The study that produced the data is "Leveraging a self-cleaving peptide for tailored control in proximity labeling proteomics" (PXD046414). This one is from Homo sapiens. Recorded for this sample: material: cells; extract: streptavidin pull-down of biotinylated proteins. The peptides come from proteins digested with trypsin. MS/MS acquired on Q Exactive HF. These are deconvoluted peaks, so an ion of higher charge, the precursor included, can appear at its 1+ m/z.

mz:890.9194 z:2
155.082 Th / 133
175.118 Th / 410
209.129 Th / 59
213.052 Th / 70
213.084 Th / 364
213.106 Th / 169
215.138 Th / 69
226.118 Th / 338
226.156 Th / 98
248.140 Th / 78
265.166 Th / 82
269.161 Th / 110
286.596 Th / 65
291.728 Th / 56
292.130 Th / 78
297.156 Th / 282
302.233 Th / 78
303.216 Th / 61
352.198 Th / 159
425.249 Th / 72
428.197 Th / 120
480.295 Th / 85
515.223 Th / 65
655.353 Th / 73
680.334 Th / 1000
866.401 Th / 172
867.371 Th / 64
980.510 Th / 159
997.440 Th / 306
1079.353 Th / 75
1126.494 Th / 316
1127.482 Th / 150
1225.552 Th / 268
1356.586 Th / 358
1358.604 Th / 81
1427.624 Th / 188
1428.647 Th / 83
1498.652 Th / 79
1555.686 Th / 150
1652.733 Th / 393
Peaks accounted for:
175.118,y1
680.334,y6
866.401,y8
997.440,y9
1126.494,y10
1225.552,y11
1356.586,y12
1427.624,y13
1498.652,y14
1555.686,y15
1652.733,y16
226.156,b2
425.249,b5
655.353,b7
209.129,b2-NH3
265.166,b3-H2O
155.082,internal PG
226.118,internal PGA
292.130,internal GYA
297.156,internal PGAA
428.197,internal PGAAM
Call: KPGAAMVEMADGYAVDR
Confidence: very high, 99%
Theoretical neutral mass: 1779.8284 Da; Bond coverage: 11 of 16; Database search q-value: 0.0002; Observed mass: 1779.824 Da; Cleavage: one end was not made by the enzyme